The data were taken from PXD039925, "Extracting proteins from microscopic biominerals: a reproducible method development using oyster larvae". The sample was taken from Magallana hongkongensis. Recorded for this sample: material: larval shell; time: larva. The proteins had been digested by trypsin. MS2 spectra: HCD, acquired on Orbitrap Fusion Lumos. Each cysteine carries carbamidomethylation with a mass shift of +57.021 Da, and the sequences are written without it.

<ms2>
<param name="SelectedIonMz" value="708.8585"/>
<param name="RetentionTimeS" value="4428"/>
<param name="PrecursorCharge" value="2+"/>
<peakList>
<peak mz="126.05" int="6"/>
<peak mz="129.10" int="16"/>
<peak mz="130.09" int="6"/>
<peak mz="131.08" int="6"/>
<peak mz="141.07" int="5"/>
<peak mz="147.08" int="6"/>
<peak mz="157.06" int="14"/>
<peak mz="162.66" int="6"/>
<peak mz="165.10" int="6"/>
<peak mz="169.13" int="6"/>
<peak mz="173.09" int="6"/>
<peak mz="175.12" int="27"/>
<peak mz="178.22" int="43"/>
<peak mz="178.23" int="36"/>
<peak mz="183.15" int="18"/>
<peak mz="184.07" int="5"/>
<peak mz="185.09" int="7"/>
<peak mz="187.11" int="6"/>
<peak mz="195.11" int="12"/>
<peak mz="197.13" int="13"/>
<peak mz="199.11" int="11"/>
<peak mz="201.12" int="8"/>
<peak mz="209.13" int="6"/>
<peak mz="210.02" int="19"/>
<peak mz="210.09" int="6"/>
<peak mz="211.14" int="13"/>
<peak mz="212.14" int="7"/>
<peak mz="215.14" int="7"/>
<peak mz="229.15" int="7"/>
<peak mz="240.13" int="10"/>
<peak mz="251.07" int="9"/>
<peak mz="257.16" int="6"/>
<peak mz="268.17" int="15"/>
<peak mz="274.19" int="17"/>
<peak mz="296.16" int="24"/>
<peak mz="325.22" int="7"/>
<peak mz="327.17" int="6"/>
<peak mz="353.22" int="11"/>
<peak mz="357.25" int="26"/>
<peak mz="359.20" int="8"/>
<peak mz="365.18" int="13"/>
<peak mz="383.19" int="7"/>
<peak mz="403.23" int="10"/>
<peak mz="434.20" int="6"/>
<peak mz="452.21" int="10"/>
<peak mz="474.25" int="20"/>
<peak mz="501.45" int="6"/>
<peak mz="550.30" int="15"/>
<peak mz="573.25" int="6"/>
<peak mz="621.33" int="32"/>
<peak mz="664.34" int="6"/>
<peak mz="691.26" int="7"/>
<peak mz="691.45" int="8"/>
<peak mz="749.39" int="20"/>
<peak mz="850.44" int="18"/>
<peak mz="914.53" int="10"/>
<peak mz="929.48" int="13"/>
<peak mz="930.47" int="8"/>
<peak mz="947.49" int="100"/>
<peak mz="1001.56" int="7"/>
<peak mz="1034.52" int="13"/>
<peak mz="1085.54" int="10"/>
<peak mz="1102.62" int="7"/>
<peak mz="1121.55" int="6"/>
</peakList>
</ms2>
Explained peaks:
175.12  y1+
185.09  int(SP)
197.13  a2+
199.11  int(PT)
257.16  y2-NH3+
268.17  a3+
274.19  y2+
296.16  b3+
327.17  int(PTQ)
365.18  b4-H2O+
383.19  b4+
403.23  y3+
452.21  b5-H2O+
474.25  y8++
550.30  y4+
621.33  y5+
749.39  y6+
850.44  y7+
929.48  y8-H2O+
930.47  y8-NH3+
947.49  y8+
1034.52  y9+
1121.55  y10+
Peptide: [-17.0265]-QLASSPTQAFEVR
How sure: firm, 99%
Close rivals: none close
Theoretical neutral mass: 1415.7045 Da; Backbone bonds with an ion: 10 of 12; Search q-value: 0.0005; Observed mass: 1415.702 Da; Residues whose order the peaks leave open: Q1-A3